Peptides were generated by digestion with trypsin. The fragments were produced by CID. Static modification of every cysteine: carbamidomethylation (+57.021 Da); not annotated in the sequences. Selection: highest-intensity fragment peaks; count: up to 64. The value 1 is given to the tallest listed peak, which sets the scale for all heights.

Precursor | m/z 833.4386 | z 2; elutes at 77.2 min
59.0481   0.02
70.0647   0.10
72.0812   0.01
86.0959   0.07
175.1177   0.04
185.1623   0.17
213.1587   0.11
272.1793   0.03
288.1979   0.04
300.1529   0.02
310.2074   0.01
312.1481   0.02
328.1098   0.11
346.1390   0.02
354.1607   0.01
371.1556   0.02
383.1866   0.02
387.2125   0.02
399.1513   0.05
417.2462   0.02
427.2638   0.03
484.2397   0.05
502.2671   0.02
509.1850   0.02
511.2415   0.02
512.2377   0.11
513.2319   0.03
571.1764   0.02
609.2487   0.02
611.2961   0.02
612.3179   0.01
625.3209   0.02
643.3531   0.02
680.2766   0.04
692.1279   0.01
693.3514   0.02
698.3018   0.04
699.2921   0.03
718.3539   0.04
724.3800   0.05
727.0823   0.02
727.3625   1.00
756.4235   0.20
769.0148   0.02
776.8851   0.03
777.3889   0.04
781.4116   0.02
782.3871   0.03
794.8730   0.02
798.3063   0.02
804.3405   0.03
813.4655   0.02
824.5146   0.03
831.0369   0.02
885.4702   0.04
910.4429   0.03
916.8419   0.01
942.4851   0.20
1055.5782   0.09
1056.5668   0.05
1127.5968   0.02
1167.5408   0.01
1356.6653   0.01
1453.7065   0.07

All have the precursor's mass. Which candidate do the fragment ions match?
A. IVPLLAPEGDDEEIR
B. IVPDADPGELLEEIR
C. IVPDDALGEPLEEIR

Best fit: C
Matching the b and y ions to the spectrum gives 9 for A, 11 for B and 17 for C.

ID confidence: almost certain
Marked peaks: y1 at 175.1177; y2 at 288.1979; y3 at 417.2462; y6 at 756.4235; y7 at 885.4702; y8 at 942.4851; y9 at 1055.5782; y12 at 1356.6653; y13 at 1453.7065; y13(2+) at 727.3625; y14(2+) at 776.8851; b2 at 213.1587; b3 at 310.2074; b6 at 611.2961; b7 at 724.3800; b8 at 781.4116; b9 at 910.4429; y11-H2O(2+) at 612.3179; y13-H2O(2+) at 718.3539; a2 at 185.1623; int. DAL at 300.1529; int. PDD at 328.1098; int. PDDA at 399.1513; imm P at 70.0647; imm V at 72.0812; imm L/I at 86.0959; y14(2+) 13C at 777.3889